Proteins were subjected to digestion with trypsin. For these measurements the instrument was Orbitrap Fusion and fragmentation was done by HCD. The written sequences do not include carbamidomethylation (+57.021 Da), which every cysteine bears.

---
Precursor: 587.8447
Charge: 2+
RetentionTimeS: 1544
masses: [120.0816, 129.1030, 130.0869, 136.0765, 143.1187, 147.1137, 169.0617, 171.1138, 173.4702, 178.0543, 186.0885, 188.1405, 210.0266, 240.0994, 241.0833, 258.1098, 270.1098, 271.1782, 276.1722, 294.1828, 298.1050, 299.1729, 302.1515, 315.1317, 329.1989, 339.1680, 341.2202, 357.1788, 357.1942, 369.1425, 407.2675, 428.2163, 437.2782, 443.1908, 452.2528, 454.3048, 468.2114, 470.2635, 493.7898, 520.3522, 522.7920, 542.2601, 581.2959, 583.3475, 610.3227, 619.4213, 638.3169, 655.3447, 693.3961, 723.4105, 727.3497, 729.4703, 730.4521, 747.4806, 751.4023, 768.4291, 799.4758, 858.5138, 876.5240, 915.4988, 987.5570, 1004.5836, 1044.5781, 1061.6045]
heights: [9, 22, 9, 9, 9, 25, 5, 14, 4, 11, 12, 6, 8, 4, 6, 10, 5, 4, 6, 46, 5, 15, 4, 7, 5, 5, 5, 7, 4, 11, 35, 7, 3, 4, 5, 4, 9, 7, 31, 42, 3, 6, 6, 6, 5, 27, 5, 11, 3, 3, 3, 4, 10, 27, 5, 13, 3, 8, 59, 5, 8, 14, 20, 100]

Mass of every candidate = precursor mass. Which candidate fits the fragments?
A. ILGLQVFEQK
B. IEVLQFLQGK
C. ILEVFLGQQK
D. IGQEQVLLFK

D - IGQEQVLLFK.

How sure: secure
Peak identities:
| m/z | ion |
|---|---|
| 120.08 | F immonium |
| 129.10 | y(1)-H2O |
| 130.09 | y(1)-NH3 |
| 143.12 | a(2) |
| 147.11 | y(1) |
| 171.11 | b(2) |
| 186.09 | internal-GQ |
| 240.10 | internal-QE-H2O |
| 258.11 | internal-QE |
| 271.18 | a(3) |
| 276.17 | y(2)-H2O |
| 294.18 | y(2) |
| 299.17 | b(3) |
| 315.13 | internal-GQE |
| 339.17 | internal-EQV-H2O |
| 341.22 | internal-QVL |
| 357.18 | internal-EQV |
| 407.27 | y(3) |
| 428.22 | b(4) |
| 443.19 | internal-GQEQ |
| 454.30 | internal-QVLL |
| 470.26 | internal-EQVL |
| 493.79 | y(8)-H2O^2 |
| 520.35 | y(4) |
| 522.79 | y(9)-NH3^2 |
| 619.42 | y(5) |
| 638.32 | b(6)-NH3 |
| 655.34 | b(6) |
| 730.45 | y(6)-NH3 |
| 747.48 | y(6) |
| 751.40 | b(7)-NH3 |
| 768.43 | b(7) |
| 858.51 | y(7)-H2O |
| 876.52 | y(7) |
| 987.56 | y(8)-NH3 |
| 1004.58 | y(8) |
| 1044.58 | y(9)-NH3 |
| 1061.60 | y(9) |